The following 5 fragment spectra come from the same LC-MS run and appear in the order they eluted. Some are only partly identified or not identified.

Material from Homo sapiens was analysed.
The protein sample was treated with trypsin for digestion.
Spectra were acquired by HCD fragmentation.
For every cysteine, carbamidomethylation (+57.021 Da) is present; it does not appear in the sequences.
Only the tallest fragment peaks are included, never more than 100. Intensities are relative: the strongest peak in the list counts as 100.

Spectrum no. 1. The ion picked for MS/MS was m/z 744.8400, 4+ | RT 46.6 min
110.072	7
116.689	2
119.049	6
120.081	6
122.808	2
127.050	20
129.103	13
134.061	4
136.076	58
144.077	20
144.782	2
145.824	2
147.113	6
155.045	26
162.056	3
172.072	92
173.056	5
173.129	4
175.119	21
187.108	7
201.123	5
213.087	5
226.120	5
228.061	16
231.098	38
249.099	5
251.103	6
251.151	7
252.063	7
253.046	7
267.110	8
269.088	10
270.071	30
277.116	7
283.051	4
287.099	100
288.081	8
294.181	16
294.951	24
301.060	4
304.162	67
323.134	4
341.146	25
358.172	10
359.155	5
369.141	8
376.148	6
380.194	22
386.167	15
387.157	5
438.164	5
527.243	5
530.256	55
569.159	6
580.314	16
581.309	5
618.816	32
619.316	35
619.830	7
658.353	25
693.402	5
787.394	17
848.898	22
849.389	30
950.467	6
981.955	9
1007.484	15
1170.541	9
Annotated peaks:
175.12: y1+ +R
304.16: y2+ +E
530.26: y4+ +PE
658.35: y5+ +K
787.39: y6+ +E
1007.48: y8+ +GY
1170.54: y9+ +Y
172.07: b2+ +NG
287.10: b3+ +D
386.17: b4+ +V
155.05: b2-NH3+
269.09: b3-H2O+
270.07: b3-NH3+
369.14: b4-NH3+
144.08: a2+
358.17: a4+
173.06: GD internal
173.13: IS-CO internal
201.12: IS internal
249.10: HE-H2O internal
251.15: LH internal
267.11: HE internal
380.19: LHE internal
110.07: immonium H
136.08: immonium Y
Peptide call: NGDVCISILHEPGEDK(+42.01)YGYEKPEER (highly likely)

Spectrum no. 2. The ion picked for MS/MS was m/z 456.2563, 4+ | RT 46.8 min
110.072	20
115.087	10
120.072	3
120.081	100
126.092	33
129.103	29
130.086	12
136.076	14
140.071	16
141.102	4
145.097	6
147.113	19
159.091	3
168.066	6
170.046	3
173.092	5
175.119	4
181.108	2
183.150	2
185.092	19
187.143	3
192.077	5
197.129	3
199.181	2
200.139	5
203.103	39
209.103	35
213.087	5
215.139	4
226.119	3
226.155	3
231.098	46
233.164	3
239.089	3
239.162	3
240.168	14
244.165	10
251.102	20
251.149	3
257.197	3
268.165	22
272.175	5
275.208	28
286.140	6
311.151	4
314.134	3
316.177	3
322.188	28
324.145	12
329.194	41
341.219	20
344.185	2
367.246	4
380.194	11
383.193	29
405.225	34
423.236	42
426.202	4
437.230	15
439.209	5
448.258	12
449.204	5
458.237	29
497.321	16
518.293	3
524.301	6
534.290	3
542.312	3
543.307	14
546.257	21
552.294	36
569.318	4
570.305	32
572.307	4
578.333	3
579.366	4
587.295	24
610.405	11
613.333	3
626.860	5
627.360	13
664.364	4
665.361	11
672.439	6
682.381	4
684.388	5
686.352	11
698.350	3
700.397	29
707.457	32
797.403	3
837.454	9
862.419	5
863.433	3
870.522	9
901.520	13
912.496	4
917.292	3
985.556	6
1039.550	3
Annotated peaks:
147.11: y1+ +K
244.17: y2+ +P
341.22: y3+ +P
497.32: y4+ +R
610.41: y5+ +L
707.46: y6+ +P
870.52: y7+ +Y
985.56: y8+ +D
578.33: y9++ +K(+42.01)
626.86: y10++ +P
700.40: y11++ +F
209.10: b2+ +AH
322.19: b3+ +L
423.24: b4+ +T
570.31: b5+ +F
837.45: b7+ +PK(+42.01)
129.10: y1-H2O+
130.09: y1-NH3+
226.16: y2-H2O+
405.23: b4-H2O+
552.29: b5-H2O+
181.11: a2+
542.31: a5+
187.14: LT-CO internal
197.13: LT-H2O internal
215.14: LT internal
251.15: HL internal
268.17: PK(+42.01) internal
286.14: K(+42.01)D internal
367.25: PLR internal
383.19: PK(+42.01)D internal
449.20: K(+42.01)DY internal
546.26: PK(+42.01)DY internal
110.07: immonium H
120.08: immonium F
126.09: immonium K(ac)-NH3
136.08: immonium Y
Peptide call: AHLTFPK(+42.01)DYPLRPPK (almost certain)

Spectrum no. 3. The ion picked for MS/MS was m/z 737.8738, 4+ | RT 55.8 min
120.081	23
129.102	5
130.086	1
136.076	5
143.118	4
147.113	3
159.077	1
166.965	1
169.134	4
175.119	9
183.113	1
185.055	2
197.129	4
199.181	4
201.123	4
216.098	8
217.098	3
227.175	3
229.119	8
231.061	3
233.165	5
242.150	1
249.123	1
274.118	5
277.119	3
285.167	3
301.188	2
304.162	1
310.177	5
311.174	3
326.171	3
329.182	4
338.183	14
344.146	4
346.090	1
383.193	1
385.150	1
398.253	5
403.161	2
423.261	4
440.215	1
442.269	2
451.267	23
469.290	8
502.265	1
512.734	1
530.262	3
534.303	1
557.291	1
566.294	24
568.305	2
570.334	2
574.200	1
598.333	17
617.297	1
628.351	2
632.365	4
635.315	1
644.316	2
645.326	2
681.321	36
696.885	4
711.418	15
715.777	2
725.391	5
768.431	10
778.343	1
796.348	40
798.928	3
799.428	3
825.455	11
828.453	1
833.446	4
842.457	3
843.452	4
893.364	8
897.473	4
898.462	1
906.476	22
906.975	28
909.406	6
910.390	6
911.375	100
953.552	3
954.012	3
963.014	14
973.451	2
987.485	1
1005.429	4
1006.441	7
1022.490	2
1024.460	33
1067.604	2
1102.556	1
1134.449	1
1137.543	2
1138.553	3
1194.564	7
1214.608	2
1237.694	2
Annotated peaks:
175.12: y1+ +R
338.18: y2+ +Y
451.27: y3+ +L
566.29: y4+ +D
681.32: y5+ +N(+0.98)
796.35: y6+ +D
911.38: y7+ +D
1024.46: y8+ +I
512.73: y8++
1137.54: y9+ +L
1194.56: y10+ +G
285.17: b2+ +RQ
398.25: b3+ +L
469.29: b4+ +A
598.33: b5+ +E
711.42: b6+ +L
825.46: b7+ +N
953.55: b8+ +K
1067.60: b9+ +N
534.30: b9++
632.37: b11++ +PV
696.89: b12++ +E
725.39: b13++ +G
798.93: b14++ +F
906.48: b17++ +SAG
963.01: b18++ +L
778.34: y6-H2O+
893.36: y7-H2O+
1006.44: y8-H2O+
833.45: b15-H2O++
897.47: b17-H2O++
954.01: b18-H2O++
570.33: a5+
159.08: SA internal
169.13: PV-CO internal
197.13: PV internal
199.18: LI-CO internal
201.12: VE-CO internal
216.10: SAG internal
227.18: LI internal
229.12: VE internal
231.06: DD internal
242.15: QL internal
311.17: NPV internal
326.17: PVE internal
329.18: SAGL internal
344.15: IDD internal
346.09: DDN(+0.98) internal
383.19: PVEG internal
440.22: NPVE internal
530.26: PVEGF internal
617.30: PVEGFS internal
120.08: immonium F
136.08: immonium Y
799.43: b14++ isotope
906.98: b17++ isotope
Peptide call: RQLAELNKNPVEGFSAGLIDDN(+0.98)DLYR (almost certain)

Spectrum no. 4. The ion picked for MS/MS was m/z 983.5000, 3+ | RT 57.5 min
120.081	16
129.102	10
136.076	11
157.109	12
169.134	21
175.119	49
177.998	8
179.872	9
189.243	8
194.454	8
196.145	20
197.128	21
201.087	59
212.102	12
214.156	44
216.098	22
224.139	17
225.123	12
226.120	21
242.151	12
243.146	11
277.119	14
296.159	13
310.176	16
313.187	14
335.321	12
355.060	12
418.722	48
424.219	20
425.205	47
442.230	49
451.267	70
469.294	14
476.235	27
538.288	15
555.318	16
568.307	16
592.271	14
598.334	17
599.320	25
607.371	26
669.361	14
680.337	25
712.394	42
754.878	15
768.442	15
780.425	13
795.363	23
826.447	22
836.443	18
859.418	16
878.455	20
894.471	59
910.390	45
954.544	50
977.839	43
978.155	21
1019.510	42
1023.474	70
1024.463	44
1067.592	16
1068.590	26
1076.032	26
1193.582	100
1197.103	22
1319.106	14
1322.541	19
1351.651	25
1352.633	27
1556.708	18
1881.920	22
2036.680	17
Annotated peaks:
175.12: y1+ +R
451.27: y3+ +LY
680.34: y5+ +ND
795.36: y6+ +D
910.39: y7+ +D
1023.47: y8+ +I
1193.58: y10+ +GL
1351.65: y12+ +SA
599.32: b5+
712.39: b6+ +L
826.45: b7+ +N
954.54: b8+ +K
1068.59: b9+ +N
878.46: b16++
157.11: y1-H2O+
216.10: SAG internal
242.15: AGL internal
120.08: immonium F
136.08: immonium Y
Peptide call: RQ(+0.98)LAELNKNPVEGFSAGLIDDNDLYR (about even); alternatively RQLAELN(+0.98)KNPVEGFSAGLIDDNDLYR (about even)

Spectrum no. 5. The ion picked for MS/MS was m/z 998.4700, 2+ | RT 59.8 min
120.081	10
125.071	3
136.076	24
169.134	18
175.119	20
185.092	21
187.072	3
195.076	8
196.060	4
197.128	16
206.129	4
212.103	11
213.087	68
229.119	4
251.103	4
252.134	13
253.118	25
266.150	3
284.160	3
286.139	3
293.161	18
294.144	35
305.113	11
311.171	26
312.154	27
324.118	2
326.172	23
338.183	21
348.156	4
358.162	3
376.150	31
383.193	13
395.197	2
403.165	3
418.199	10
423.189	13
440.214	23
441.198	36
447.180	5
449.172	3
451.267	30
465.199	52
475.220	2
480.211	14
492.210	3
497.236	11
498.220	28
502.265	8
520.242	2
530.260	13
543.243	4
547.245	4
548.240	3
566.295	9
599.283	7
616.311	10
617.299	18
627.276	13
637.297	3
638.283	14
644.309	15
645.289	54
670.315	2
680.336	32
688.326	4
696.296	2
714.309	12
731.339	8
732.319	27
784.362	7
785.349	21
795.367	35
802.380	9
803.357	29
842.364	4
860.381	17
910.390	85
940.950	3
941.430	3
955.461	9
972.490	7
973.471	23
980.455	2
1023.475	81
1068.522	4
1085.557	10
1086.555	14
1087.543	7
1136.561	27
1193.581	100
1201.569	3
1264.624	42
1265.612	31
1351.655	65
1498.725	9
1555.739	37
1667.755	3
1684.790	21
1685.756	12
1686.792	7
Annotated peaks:
175.12: y1+ +R
338.18: y2+ +Y
451.27: y3+ +L
566.30: y4+ +D
680.34: y5+ +N
795.37: y6+ +D
910.39: y7+ +D
1023.48: y8+ +I
1136.56: y9+ +L
1193.58: y10+ +G
1264.62: y11+ +A
1351.66: y12+ +S
1498.73: y13+ +F
1555.74: y14+ +G
1684.79: y15+ +E
940.95: y17++ +PV
213.09: b2+ +N(+0.98)P
312.15: b3+ +V
441.20: b4+ +E
498.22: b5+ +G
645.29: b6+ +F
732.32: b7+ +S
803.36: b8+ +A
860.38: b9+ +G
973.47: b10+ +L
1086.56: b11+ +I
1201.57: b12+ +D
1667.76: y15-NH3+
195.08: b2-H2O+
196.06: b2-NH3+
294.14: b3-H2O+
423.19: b4-H2O+
480.21: b5-H2O+
627.28: b6-H2O+
714.31: b7-H2O+
785.35: b8-H2O+
842.36: b9-H2O+
955.46: b10-H2O+
185.09: a2+
284.16: a3+
169.13: PV-CO internal
187.07: EG internal
197.13: PV internal
229.12: VE internal
286.14: VEG internal
326.17: PVE internal
383.19: PVEG internal
530.26: PVEGF internal
120.08: immonium F
136.08: immonium Y
Peptide call: N(+0.98)PVEGFSAGLIDDNDLYR (almost certain)